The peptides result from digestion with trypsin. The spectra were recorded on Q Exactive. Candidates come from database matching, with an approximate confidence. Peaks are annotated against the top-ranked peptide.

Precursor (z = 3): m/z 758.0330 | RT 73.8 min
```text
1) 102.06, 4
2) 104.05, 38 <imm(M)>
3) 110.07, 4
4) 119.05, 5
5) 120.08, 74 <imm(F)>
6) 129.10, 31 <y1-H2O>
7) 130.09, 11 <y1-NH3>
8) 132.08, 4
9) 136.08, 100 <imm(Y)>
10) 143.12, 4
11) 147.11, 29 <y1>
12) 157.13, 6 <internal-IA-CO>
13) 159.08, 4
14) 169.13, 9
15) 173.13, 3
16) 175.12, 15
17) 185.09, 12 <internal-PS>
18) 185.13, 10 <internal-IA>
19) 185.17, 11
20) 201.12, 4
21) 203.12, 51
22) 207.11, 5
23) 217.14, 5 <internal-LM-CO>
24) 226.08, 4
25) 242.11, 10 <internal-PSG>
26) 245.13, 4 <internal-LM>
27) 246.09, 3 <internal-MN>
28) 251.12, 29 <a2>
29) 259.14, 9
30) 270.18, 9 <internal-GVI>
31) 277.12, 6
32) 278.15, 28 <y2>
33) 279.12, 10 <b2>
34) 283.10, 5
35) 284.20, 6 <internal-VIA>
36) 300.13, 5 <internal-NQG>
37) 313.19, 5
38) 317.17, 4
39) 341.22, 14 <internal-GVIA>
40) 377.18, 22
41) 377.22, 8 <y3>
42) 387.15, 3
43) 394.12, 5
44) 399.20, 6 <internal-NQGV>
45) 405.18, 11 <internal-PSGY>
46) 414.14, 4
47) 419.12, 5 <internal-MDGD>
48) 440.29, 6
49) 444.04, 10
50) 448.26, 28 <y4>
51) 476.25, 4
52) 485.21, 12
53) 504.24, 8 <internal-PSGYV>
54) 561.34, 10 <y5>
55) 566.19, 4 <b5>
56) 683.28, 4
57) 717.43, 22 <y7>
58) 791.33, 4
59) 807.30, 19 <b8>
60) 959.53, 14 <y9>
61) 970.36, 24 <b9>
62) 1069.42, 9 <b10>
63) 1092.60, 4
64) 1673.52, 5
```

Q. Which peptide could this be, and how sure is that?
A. FMDGDPSGYVLMNQGVIAVMK - firm

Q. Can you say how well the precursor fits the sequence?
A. The m/z calculates to 758.0319, so the error is +1.5 ppm.

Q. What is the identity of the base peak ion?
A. m/z 136.08 is identified as imm(Y), representing the immonium ion of tyrosine.